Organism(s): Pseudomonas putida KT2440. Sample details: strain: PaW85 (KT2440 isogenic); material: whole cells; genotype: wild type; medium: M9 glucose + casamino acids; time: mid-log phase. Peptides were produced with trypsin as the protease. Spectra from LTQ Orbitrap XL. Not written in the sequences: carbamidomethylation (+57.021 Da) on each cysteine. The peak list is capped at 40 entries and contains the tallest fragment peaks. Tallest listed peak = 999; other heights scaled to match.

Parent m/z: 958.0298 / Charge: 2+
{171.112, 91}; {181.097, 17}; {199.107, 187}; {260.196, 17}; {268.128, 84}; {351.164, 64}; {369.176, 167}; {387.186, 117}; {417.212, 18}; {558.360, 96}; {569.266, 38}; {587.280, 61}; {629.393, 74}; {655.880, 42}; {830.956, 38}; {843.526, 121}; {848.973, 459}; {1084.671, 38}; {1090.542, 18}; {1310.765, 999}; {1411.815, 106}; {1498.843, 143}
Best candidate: FAPTSTPEQLTLAGQLLK, probability 0.99
Chemical formula: C87H143N21O27
Calculated monoisotopic mass: 1914.0462 Da
Intensity explained: 86%
Cleavages seen: 9 of 17
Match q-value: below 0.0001
Protein match: Guanine deaminase (guaD, Q88F18)
Location: 206-223
Protein's organism: Pseudomonas putida
Measured neutral mass: 1914.045 Da
Order taken from the database: F1-A2, P3-T4, P7-E8, Q9-L10, T11-L12, G14-L16, L17-K18
Peak annotations:
{171.112, 91} internal PT-28; {181.097, 17} internal PT-18; {199.107, 187} internal PT; {260.196, 17} y2; {268.128, 84} ?; {351.164, 64} ?; {369.176, 167} ?; {387.186, 117} internal PTST; {417.212, 18} b4; {558.360, 96} y5; {569.266, 38} ?; {587.280, 61} b6-18; {629.393, 74} y6; {655.880, 42} y12^2; {830.956, 38} ?; {843.526, 121} y8; {848.973, 459} y16^2; {1084.671, 38} y10; {1090.542, 18} ?; {1310.765, 999} y12; {1411.815, 106} y13; {1498.843, 143} y14